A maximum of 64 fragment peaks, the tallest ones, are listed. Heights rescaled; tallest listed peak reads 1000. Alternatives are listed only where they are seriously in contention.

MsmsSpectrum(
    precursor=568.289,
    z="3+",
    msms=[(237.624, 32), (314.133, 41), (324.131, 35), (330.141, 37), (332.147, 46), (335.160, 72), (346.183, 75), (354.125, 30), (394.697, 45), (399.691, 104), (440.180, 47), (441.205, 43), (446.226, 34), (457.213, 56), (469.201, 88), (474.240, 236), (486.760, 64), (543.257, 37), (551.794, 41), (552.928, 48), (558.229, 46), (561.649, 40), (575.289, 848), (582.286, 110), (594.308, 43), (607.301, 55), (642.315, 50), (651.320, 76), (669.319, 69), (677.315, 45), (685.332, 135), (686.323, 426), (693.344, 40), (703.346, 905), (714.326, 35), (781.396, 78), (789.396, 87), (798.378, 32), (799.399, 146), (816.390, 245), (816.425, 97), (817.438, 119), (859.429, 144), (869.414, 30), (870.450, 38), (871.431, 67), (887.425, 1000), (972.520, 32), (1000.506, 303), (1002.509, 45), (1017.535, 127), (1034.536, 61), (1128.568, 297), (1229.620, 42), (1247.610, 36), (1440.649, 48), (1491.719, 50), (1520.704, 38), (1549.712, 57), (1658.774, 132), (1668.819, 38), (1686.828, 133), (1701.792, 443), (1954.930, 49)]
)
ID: GHHHLSFALQTQNGR 99%
Theoretical neutral mass: 1701.8448 Da | Share of listed intensity explained: 70% | Bond coverage: 10 of 14 | Order not fixed by the main ion series: G1-H3, N13-R15
Assigned peaks: 346.183 y3 +NGR | 474.240 y4 +Q | 237.624 y4++ | 575.289 y5 +T | 703.346 y6 +Q | 816.425 y7 +L | 1034.536 y9 +FA | 332.147 b3 +GHH | 469.201 b4 +H | 582.286 b5 +L | 669.319 b6 +S | 335.160 b6++ | 816.390 b7 +F | 887.425 b8 +A | 1000.506 b9 +L | 1128.568 b10 +Q | 1229.620 b11 +T | 457.213 y4-NH3 | 685.332 y6-H2O | 686.323 y6-NH3 | 799.399 y7-NH3 | 870.450 y8-NH3 | 314.133 b3-H2O | 798.378 b7-H2O | 399.691 b7-H2O++ | 869.414 b8-H2O | 859.429 a8 | 972.520 a9

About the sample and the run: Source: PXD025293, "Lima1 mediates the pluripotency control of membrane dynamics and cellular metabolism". The sample under study is from Mus musculus. The study examines the role of Lima1 in mouse embryos and pluripotent stem cells, including its control by the naive pluripotency circuit and its function in membrane blebbing and mitochondrial energetics. This proteomics dataset identifies potential Lima1 interactors by proximity-dependent biotinylation followed by enrichment of biotinylated peptides. Recorded for this sample: treatment: proximity-dependent biotinylation of Lima1 interactors; extract: anti-biotin antibody enrichment of biotinylated peptides. Cleavage enzyme: trypsin. Analysis was carried out on timsTOF Pro. Fragments with a clear isotope pattern were recalculated as singly charged ions.